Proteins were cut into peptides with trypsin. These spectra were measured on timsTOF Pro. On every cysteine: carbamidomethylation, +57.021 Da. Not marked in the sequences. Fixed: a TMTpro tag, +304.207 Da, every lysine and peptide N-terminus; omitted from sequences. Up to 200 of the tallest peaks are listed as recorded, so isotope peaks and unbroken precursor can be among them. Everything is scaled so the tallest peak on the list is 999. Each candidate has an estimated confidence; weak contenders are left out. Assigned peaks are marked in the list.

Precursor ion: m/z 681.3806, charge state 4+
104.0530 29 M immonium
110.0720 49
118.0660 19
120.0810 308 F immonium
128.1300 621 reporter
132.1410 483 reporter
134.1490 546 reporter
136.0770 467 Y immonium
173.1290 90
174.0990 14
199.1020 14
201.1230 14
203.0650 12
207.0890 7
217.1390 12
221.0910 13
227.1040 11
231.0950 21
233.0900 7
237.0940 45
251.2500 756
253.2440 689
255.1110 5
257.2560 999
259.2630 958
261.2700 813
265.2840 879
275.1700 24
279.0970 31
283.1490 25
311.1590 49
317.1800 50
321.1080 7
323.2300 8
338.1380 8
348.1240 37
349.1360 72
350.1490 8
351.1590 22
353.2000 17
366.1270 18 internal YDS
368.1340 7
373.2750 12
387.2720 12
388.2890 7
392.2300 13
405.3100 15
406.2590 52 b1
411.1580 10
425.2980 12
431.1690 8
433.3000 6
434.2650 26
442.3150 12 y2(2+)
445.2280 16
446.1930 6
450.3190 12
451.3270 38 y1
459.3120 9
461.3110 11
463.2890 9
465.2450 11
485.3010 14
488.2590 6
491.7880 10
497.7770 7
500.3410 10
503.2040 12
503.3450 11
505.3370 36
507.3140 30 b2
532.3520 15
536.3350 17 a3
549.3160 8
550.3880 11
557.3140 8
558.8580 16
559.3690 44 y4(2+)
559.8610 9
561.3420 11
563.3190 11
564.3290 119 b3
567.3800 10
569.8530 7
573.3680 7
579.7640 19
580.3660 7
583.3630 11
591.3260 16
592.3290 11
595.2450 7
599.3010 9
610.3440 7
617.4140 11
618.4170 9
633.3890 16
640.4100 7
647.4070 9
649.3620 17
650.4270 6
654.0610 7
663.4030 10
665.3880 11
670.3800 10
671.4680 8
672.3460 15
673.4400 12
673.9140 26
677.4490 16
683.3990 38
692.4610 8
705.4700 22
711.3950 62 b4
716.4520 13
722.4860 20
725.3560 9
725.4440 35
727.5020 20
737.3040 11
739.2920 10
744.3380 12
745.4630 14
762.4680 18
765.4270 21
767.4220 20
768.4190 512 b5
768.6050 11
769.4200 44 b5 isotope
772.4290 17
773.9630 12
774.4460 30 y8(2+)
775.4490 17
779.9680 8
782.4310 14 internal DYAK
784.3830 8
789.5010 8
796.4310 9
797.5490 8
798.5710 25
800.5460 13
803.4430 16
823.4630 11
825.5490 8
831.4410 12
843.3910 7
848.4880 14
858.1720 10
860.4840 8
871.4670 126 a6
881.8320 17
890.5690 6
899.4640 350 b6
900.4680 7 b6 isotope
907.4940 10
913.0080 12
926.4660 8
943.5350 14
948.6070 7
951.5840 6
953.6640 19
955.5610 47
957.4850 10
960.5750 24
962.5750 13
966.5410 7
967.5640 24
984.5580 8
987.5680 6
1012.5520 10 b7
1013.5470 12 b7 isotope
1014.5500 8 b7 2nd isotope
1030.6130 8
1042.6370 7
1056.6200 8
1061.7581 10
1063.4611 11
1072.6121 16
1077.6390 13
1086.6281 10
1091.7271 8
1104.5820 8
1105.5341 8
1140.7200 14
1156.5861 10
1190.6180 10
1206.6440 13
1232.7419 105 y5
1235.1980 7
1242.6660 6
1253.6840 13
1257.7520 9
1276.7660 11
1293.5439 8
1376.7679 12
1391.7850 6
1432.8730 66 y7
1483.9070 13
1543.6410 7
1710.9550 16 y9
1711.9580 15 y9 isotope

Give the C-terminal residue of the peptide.
It is lysine (K).

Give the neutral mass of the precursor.
The calculation (m/z − 1.00728) × 4 returns 2721.493 Da.

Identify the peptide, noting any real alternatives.
#1 TTGFGMIYDSLDYAKK 99%